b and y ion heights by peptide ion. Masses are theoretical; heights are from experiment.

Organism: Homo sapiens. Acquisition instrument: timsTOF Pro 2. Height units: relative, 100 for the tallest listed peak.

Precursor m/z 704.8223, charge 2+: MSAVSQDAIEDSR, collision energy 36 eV
1. {219.08, 100%} b2
2. {262.15, 38%} y2
3. {290.12, 75%} b3
4. {377.18, 24%} y3
5. {389.19, 41%} b4
6. {476.22, 31%} b5
7. {506.22, 88%} y4
8. {604.28, 39%} b6
9. {619.30, 22%} y5
10. {690.34, 39%} y6
11. {719.30, 52%} b7
12. {790.34, 31%} b8
13. {805.37, 68%} y7
14. {903.42, 29%} b9
15. {933.43, 21%} y8
16. {1020.46, 64%} y9
17. {1119.53, 37%} y10
18. {1190.56, 50%} y11
19. {1277.60, 12%} y12

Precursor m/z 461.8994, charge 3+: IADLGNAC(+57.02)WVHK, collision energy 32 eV
1. {284.17, 67%} y2
2. {383.24, 12%} y3
3. {470.26, 100%} b5
4. {569.32, 67%} y4
5. {729.35, 76%} y5
6. {800.39, 85%} y6
7. {914.43, 74%} y7
8. {971.45, 61%} y8

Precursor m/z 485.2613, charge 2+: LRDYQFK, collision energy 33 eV
1. {270.19, 79%} b2
2. {294.18, 36%} y2
3. {385.22, 60%} b3
4. {548.28, 100%} b4
5. {676.34, 57%} b5
6. {700.33, 34%} y5
7. {823.41, 61%} b6

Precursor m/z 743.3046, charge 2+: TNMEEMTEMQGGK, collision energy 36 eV
1. {216.10, 68%} b2
2. {389.21, 8%} y4
3. {476.18, 19%} b4
4. {520.25, 46%} y5
5. {605.22, 25%} b5
6. {649.30, 47%} y6
7. {881.39, 52%} y8
8. {966.35, 100%} b8
9. {1010.43, 52%} y9
10. {1139.47, 32%} y10
11. {1270.51, 49%} y11

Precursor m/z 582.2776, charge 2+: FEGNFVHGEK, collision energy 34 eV
1. {276.16, 28%} y2
2. {470.24, 100%} y4
3. {569.30, 33%} y5
4. {716.37, 18%} y6
5. {830.42, 29%} y7
6. {887.44, 58%} y8
7. {1016.48, 7%} y9

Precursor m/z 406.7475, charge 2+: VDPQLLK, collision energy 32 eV
1. {260.20, 37%} y2
2. {312.16, 34%} b3
3. {373.28, 26%} y3
4. {440.21, 100%} b4
5. {553.30, 29%} b5
6. {598.39, 33%} y5

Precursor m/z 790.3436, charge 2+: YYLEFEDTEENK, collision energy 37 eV
1. {261.16, 75%} y2
2. {327.13, 92%} b2
3. {390.20, 13%} y3
4. {440.22, 69%} b3
5. {519.24, 20%} y4
6. {569.26, 67%} b4
7. {620.29, 51%} y5
8. {716.33, 36%} b5
9. {735.32, 12%} y6
10. {845.37, 43%} b6
11. {864.36, 70%} y7
12. {1011.43, 100%} y8
13. {1061.45, 38%} b8
14. {1140.47, 36%} y9
15. {1253.55, 37%} y10
16. {1416.62, 38%} y11

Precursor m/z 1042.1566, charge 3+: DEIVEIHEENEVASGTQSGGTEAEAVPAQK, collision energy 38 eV
1. {358.16, 57%} b3
2. {443.26, 100%} y4
3. {542.33, 56%} y5
4. {586.27, 48%} b5
5. {718.83, 63%} b12²⁺
6. {742.41, 60%} y7
7. {809.39, 60%} y17²⁺
8. {813.45, 21%} y8
9. {844.91, 56%} y18²⁺
10. {894.44, 17%} y19²⁺
11. {940.93, 40%} b17²⁺
12. {942.49, 29%} y9
13. {1043.54, 33%} y10
14. {1091.99, 42%} b21²⁺
15. {1094.50, 40%} b9
16. {1100.56, 47%} y11
17. {1156.51, 44%} b22²⁺
18. {1341.60, 14%} b26²⁺
19. {1507.69, 20%} b13

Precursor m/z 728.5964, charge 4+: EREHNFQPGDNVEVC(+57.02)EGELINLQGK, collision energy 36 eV
1. {332.19, 49%} y3
2. {336.71, 100%} y6²⁺
3. {407.19, 67%} b6²⁺
4. {445.28, 95%} y4
5. {548.25, 99%} b9²⁺
6. {552.25, 40%} b4
7. {559.32, 92%} y5
8. {605.77, 76%} b10²⁺
9. {662.79, 87%} b11²⁺
10. {666.30, 51%} b5
11. {672.40, 56%} y6
12. {712.32, 51%} b12²⁺
13. {776.84, 100%} b13²⁺
14. {785.49, 45%} y7
15. {826.38, 71%} b14²⁺
16. {914.53, 78%} y8
17. {941.42, 79%} b7
18. {971.55, 26%} y9
19. {985.98, 10%} y18²⁺
20. {1063.95, 54%} b18²⁺
21. {1100.59, 24%} y10
22. {1120.49, 57%} b19²⁺
23. {1260.63, 41%} y11

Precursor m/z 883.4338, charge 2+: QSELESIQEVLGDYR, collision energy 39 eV
1. {453.21, 70%} y3
2. {510.23, 100%} y4
3. {623.31, 85%} y5
4. {674.30, 62%} b6
5. {722.38, 84%} y6
6. {979.48, 48%} y8
7. {1179.60, 63%} y10